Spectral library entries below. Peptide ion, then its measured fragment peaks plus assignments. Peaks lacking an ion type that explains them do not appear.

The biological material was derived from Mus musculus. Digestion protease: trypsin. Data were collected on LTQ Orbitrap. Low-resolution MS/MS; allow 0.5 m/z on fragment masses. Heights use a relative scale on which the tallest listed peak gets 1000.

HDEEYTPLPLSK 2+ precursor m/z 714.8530
253.17|88 b2
364.20|84 b3-H2O
426.35|70 y4-H2O
444.30|250 y4
511.23|113 b4
654.40|192 y6
656.27|63 b5-H2O
674.44|84 b5
706.01|1000 precursor-H2O^2
755.47|148 y7
757.43|92 b6-H2O
775.33|113 b6
918.49|178 y8
957.52|44 a8
985.35|359 b8
986.39|54 b8 isotope
1047.62|106 y9
1158.61|46 y10-H2O
1176.57|267 y10
1195.55|52 b10
1291.57|192 y11
Reliability: 99%

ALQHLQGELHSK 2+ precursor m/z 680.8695
450.22|92 b4
484.30|138 y4
524.90|138 y9^2
535.23|81 a5
563.31|253 b5
564.29|99 b5 isotope
607.85|689 b11^2
652.42|89 y6-H2O
670.20|398 y6
671.85|1000 precursor-H2O^2
780.48|96 y7-H2O
781.41|132 y7-NH3
877.37|132 b8
911.46|325 y8
990.39|209 b9
1048.45|263 y9
1127.49|97 b10
Reliability: 99%

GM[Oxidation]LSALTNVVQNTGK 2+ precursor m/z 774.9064
419.31|295 y4
530.39|202 y5-NH3
547.42|418 y5
571.32|189 b6-H2O
589.41|160 b6
646.38|597 y6
745.51|161 y7
766.11|1000 precursor-H2O^2
859.53|513 y8
885.43|150 b9-H2O
886.35|166 b9-NH3
903.55|231 b9
960.61|651 y9
985.53|238 b10-NH3
1002.44|259 b10
1073.46|542 y10
1130.48|428 b11
1144.64|200 y11
1231.54|237 y12
1345.66|178 b13
Reliability: 99%